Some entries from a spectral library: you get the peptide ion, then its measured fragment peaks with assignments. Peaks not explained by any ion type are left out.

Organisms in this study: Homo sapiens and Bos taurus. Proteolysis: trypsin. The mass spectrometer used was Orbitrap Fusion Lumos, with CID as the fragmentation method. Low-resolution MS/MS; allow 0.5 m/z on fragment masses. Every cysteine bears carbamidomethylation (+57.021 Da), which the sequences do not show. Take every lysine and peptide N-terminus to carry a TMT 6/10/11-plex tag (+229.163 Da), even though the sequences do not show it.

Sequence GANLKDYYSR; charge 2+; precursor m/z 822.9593
472.31 (4)(b(3)+)  529.37 (12)(b(6)++)
570.34 (3)(y(4)-H2O+)  571.30 (4)(y(4)-NH3+)
585.40 (3)(b(4)+)  588.29 (92)(y(4)+)
589.28 (25)(y(4)+ iso1)  703.33 (4)(y(5)+)
813.92 (4)(precursor-H2O++)  942.58 (6)(b(5)+)
1057.59 (100)(b(6)+)  1058.55 (45)(b(6)+ iso1)
1173.56 (3)(y(7)+)  1220.61 (3)(b(7)+)
1470.66 (6)(b(9)+)  1471.67 (4)(b(9)+ iso1)
Match confidence: 99%

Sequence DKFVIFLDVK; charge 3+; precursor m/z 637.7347
474.74 (45)(b(4)++)  531.47 (84)(b(5)++)
590.28 (38)(y(3)+)  605.87 (68)(y(8)++)
718.93 (100)(b(8)++)  768.50 (50)(b(9)++)
849.35 (43)(b(3)+)
Match confidence: 99%